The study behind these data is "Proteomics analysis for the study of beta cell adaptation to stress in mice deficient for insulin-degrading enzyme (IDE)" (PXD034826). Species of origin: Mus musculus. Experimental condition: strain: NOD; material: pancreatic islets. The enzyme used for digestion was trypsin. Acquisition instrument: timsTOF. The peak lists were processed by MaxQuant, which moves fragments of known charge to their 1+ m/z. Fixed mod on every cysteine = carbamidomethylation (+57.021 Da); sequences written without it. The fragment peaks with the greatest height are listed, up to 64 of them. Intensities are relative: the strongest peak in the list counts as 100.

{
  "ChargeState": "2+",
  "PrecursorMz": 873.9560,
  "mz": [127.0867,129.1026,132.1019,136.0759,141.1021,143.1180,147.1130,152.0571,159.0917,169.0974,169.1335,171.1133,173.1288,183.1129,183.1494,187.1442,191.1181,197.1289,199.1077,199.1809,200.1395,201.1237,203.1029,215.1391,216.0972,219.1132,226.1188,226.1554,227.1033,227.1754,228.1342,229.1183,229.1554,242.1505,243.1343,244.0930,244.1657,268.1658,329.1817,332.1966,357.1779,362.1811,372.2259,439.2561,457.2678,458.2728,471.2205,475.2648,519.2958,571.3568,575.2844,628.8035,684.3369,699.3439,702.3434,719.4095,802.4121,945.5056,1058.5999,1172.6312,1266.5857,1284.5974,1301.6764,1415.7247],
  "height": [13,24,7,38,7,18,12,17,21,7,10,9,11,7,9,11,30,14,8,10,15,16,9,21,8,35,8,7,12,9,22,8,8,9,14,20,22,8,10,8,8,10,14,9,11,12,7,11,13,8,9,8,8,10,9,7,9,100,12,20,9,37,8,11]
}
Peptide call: AFLNENLPESIFGAPK
Posterior probability: 99%
Other candidates: none
Modified residues: none; Molecular formula: C81H123N19O24; Calculated mass: 1745.8988 Da; Explained intensity: 40%; Species: Mus musculus; Measured neutral mass: 1745.897 Da; Termini: one end was not made by the enzyme; Order taken from the database: A1-F2, P8-E9, S10-I11, G13-A14
Matched peaks:
147.1130 → y1
244.1657 → y2
372.2259 → y4
519.2958 → y5
719.4095 → y7
945.5056 → y9
1058.5999 → y10
1172.6312 → y11
1301.6764 → y12
1415.7247 → y13
219.1132 → b2
332.1966 → b3
575.2844 → b5
802.4121 → b7
129.1026 → y1-H2O
226.1554 → y2-H2O
191.1181 → a2
226.1188 → int. GAP
357.1779 → int. LNE
471.2205 → int. LNEN